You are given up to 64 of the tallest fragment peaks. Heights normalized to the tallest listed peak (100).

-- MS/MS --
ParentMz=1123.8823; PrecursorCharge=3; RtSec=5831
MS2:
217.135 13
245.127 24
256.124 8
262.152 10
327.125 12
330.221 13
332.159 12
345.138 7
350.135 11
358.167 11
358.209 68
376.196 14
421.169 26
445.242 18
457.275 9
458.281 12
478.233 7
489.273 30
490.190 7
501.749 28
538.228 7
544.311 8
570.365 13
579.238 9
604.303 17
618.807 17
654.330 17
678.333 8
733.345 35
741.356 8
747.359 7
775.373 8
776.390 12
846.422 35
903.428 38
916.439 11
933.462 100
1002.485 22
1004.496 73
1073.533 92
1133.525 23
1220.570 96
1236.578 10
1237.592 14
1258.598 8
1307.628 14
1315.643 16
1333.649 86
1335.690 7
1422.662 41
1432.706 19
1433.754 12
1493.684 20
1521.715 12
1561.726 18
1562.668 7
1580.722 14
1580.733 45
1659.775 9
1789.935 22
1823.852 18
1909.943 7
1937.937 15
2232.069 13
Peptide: ASFRPTDQVAYADASPFLVLSEASLEDLNSR - 0.99
Bond coverage: 21 of 30
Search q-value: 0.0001
Residues the ladder does not order: A1-D7, P16-L18, S30-R31
Assignments: y2-17 at 245.127 | y2 at 262.152 | SPF internal at 332.159 | TDQ internal at 345.138 | YAD internal at 350.135 | y6-18(2+) at 358.167 | PFL internal at 358.209 | y3 at 376.196 | AYAD internal at 421.169 | SPFL internal at 445.242 | y4 at 489.273 | b9(2+) at 501.749 | PFLVL internal at 570.365 | y5 at 604.303 | b11(2+) at 618.807 | b12(2+) at 654.330 | y6 at 733.345 | b14(2+) at 747.359 | b7 at 775.373 | y7 at 846.422 | b8 at 903.428 | y8-17 at 916.439 | y8 at 933.462 | b9 at 1002.485 | y9 at 1004.496 | b10 at 1073.533 | y10 at 1133.525 | y11 at 1220.570 | b11 at 1236.578 | b11 13C at 1237.592 | b12 at 1307.628 | y12-18 at 1315.643 | y12 at 1333.649 | b13 at 1422.662 | y13 at 1432.706 | b14 at 1493.684 | b15 at 1580.733 | b16-18 at 1659.775 | y16 at 1789.935 | a18 at 1909.943 | b18 at 1937.937

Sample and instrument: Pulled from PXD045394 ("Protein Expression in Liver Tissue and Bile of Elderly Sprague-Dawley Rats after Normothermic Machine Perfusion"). The biological material was derived from Rattus norvegicus. Recorded for this sample: strain: Sprague-Dawley; material: liver tissue. The proteins were cleaved with trypsin. The mass spectrometer used for acquisition was impact II.